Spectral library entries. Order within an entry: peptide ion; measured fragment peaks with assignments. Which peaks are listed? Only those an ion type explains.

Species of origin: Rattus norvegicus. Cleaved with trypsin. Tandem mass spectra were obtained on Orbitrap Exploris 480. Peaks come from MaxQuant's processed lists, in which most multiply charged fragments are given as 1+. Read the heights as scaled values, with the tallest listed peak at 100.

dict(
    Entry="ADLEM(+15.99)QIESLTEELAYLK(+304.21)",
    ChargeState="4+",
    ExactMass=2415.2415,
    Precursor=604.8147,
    MZ=np.array([136.08, 159.08, 173.13, 187.07, 197.13, 201.12, 203.10, 207.11, 213.09, 215.14, 231.10, 235.11, 241.08, 243.13, 259.07, 259.09, 276.10, 277.08, 300.15, 305.21, 342.13, 354.17, 360.14, 372.18, 387.13, 389.19, 390.17, 405.14, 429.20, 451.32, 473.22, 564.40, 576.23, 640.29, 704.29, 727.47, 753.38, 798.50, 817.37, 911.59, 946.42, 1015.44, 1033.45, 1128.52, 1229.57]),
    y=np.array([69, 4, 4, 6, 4, 3, 4, 3, 4, 4, 12, 2, 3, 5, 3, 7, 7, 3, 4, 4, 2, 3, 10, 2, 3, 3, 3, 2, 7, 100, 2, 51, 7, 2, 12, 23, 2, 12, 9, 2, 7, 4, 5, 2, 5]),
    assignment=["imm(Y)", "a2", "SL-CO internal", "b2", "LT-H2O internal", "SL internal", "TE-CO internal", "AY-CO internal", "TE-H2O internal", "LT internal", "TE internal", "AY internal", "EE-H2O internal", "LE internal", "EM(+15.99)-H2O internal", "EE internal", "M(+15.99)Q internal", "EM(+15.99) internal", "b3", "whole tag", "TEE-H2O internal", "EEL-H2O internal", "TEE internal", "EEL internal", "EM(+15.99)Q-H2O internal", "M(+15.99)QI internal", "LEM(+15.99) internal", "EM(+15.99)Q internal", "b4", "y1", "LTEE internal", "y2", "b5", "b6-CH4SO", "b6", "y3", "b7-CH4SO", "y4", "b7", "y5", "b8", "b9-H2O", "b9", "b10-H2O", "b11-H2O"]
)
Estimated confidence: 0.90

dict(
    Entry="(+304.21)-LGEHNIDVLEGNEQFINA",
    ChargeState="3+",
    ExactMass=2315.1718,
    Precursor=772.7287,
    MZ=np.array([110.07, 120.08, 172.07, 186.09, 187.07, 204.10, 226.08, 228.13, 240.10, 243.13, 244.09, 258.11, 283.10, 300.15, 301.11, 375.20, 418.30, 430.16, 533.28, 582.82, 604.36, 703.88, 741.42, 789.91, 855.46, 918.46, 940.55, 968.55, 1066.55, 1083.57, 1154.65, 1182.64, 1267.73, 1277.72, 1295.73, 1396.77, 1424.77, 1567.84, 1595.83, 1706.86, 1724.87, 1852.93]),
    y=np.array([5, 32, 2, 2, 8, 10, 2, 3, 3, 1, 3, 2, 3, 2, 3, 1, 2, 2, 2, 2, 8, 2, 6, 1, 34, 1, 5, 18, 5, 100, 14, 71, 3, 2, 25, 1, 24, 2, 11, 3, 15, 4]),
    assignment=["imm(H)", "imm(F)", "GN internal", "y2-H2O", "y2-NH3", "y2", "NE-H2O internal", "NI internal", "EQ-H2O internal", "LE internal", "NE internal", "EQ internal", "EGN-H2O internal", "y3-NH3", "EGN internal", "FIN internal", "b1", "EGNE internal", "b7-H2O++", "b8-H2O++", "b3", "b10-H2O++", "b4", "b12-NH3++", "b5", "b14-NH3++", "a6", "b6", "b7-NH3", "b7", "a8", "b8", "a9", "b9-H2O", "b9", "a10", "b10", "a12", "b12", "b13-H2O", "b13", "b14"]
)
Estimated confidence: 0.99